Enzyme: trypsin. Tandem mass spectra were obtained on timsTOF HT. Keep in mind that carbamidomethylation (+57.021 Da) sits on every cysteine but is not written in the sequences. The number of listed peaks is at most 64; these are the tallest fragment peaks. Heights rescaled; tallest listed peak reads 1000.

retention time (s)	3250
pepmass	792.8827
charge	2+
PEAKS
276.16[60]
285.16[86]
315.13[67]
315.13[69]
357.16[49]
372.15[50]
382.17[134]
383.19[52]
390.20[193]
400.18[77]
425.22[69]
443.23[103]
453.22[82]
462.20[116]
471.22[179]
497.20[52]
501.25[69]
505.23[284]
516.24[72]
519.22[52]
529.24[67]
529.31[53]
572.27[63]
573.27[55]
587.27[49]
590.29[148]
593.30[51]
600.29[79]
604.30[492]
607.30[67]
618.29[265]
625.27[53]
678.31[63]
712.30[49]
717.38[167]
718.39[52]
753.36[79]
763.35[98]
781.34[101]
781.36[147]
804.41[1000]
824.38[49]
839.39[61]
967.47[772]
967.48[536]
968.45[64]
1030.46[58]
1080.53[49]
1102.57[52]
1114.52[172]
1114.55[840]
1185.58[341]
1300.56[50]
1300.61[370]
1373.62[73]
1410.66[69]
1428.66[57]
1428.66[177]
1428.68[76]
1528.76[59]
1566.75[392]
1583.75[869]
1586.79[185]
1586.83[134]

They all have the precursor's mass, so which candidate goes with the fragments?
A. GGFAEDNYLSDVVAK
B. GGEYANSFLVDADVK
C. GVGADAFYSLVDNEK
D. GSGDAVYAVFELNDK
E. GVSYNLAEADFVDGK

C, that is, GVGADAFYSLVDNEK. Matched b and y ions per candidate: 1 for A, 0 for B, 18 for C, 1 for D and 1 for E.

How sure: very strong, 99%
Identified fragments: y2 (276.16), b4 (285.16), int GADA (315.13), b5-H2O (382.17), y3 (390.20), b5 (400.18), a6 (443.23), b6 (471.22), int DAFY (497.20), y4 (505.23), y5-NH3 (587.27), a7 (590.29), y10²⁺ (593.30), y5 (604.30), b7 (618.29), y6 (717.38), a8 (753.36), b8-H2O (763.35), b8 (781.36), y7 (804.41), y8 (967.47), b11 (1080.53), y9 (1114.55), y10 (1185.58), y11 (1300.61), y13-H2O (1410.66), y13 (1428.66)